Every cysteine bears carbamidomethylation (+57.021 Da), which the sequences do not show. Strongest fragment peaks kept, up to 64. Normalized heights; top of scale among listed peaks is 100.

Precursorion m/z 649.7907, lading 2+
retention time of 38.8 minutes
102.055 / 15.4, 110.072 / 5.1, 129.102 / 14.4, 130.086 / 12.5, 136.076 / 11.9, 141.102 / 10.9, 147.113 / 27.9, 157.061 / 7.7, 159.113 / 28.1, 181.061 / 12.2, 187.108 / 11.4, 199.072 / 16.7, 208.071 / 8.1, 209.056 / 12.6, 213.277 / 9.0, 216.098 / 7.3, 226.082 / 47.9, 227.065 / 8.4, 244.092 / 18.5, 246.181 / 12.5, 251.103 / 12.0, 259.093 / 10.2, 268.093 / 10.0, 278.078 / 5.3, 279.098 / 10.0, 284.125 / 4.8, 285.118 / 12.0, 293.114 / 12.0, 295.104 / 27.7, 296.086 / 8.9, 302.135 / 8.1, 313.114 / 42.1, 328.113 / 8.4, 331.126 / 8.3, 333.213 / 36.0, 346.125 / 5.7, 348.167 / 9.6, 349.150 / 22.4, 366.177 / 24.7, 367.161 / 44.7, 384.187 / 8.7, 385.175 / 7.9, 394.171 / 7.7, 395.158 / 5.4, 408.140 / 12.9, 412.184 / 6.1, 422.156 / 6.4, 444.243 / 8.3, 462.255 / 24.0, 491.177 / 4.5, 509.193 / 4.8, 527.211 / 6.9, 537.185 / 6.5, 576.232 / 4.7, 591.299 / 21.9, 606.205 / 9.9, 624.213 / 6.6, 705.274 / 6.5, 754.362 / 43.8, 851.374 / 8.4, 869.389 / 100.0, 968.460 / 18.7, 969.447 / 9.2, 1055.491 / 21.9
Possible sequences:
#1 ENSVDYEESVK (confidence 99%)
Molecular formula: C54H83N13O24; Theoretical neutral mass: 1297.5674 Da; Error: -0.4 ppm; Explained intensity: 67%; Bond coverage: 9 of 10; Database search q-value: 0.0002; Precursor neutral mass: 1297.567 Da; Order not fixed by the main ion series: E1-N2
Fragment matches: a1 102.055, y1-H2O 129.102, y1-NH3 130.086, imm. Y 136.076, y1 147.113, int(SV-CO) 159.113, int(SV) 187.108, a2 216.098, b2-H2O 226.082, b2-NH3 227.065, b2 244.092, y2 246.181, int(DY-CO) 251.103, int(EE) 259.093, int(DY) 279.098, int(SVD-H2O) 284.125, int(YE) 293.114, int(SVD) 302.135, b3-H2O 313.114, int(EES-H2O) 328.113, b3 331.126, y3 333.213, int(EES) 346.125, int(DYE) 408.140, b4-H2O 412.184, int(YEE) 422.156, y4-H2O 444.243, y4 462.255, b5-H2O 527.211, int(DYEE) 537.185, y5 591.299, y6 754.362, y7-H2O 851.374, y7 869.389, y8 968.460, y9 1055.491

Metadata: Source organism: Dreissena polymorpha. The digest was prepared with trypsin. Data were collected on Q Exactive HF.